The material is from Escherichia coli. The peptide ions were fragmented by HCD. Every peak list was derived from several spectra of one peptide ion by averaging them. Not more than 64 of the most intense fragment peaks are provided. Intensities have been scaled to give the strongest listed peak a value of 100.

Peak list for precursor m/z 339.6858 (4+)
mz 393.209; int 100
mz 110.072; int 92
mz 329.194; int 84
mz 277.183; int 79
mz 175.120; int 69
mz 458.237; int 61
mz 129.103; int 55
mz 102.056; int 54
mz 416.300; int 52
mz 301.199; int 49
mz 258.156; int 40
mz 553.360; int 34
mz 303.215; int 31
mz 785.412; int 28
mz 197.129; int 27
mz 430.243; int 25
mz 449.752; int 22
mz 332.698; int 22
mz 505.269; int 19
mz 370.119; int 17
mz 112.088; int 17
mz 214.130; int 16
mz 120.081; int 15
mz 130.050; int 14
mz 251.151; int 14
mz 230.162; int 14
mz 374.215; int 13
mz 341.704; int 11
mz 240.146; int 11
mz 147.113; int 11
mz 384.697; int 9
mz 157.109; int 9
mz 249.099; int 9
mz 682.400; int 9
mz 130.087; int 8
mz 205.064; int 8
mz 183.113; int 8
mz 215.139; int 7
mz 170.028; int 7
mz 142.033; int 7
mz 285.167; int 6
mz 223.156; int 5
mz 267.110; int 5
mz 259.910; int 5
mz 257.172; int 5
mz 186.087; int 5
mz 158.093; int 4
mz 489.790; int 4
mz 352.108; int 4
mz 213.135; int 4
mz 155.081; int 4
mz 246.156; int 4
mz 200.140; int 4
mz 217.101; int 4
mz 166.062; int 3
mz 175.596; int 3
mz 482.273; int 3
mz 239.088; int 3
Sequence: RTAEICEHLKR (near certain)
Calculated monoisotopic mass: 1354.7140 Da
Explained intensity: 80%
Species: Escherichia coli
Residues whose order the peaks leave open: R1-T2
Fragment matches:
  175.120 y(1)
  303.215 y(2)
  416.300 y(3)
  553.360 y(4)
  277.183 y(4)(2+)
  682.400 y(5)
  341.704 y(5)(2+)
  785.412 y(6)
  393.209 y(6)(2+)
  449.752 y(7)(2+)
  258.156 b(2)
  329.194 b(3)
  458.237 b(4)
  157.109 y(1)-H2O
  158.093 y(1)-NH3
  200.140 y(3)-NH3(2+)
  332.698 y(5)-H2O(2+)
  384.697 y(6)-NH3(2+)
  505.269 y(8)-H2O(2+)
  240.146 b(2)-H2O
  230.162 a(2)
  301.199 a(3)
  430.243 a(4)
  217.101 internal-IC
  223.156 internal-HL-CO
  249.099 internal-EH-H2O
  251.151 internal-HL
  267.110 internal-EH
  352.108 internal-CEH-H2O
  370.119 internal-CEH
  102.056 imm(E)
  110.072 imm(H)
  112.088 imm(R-NH3)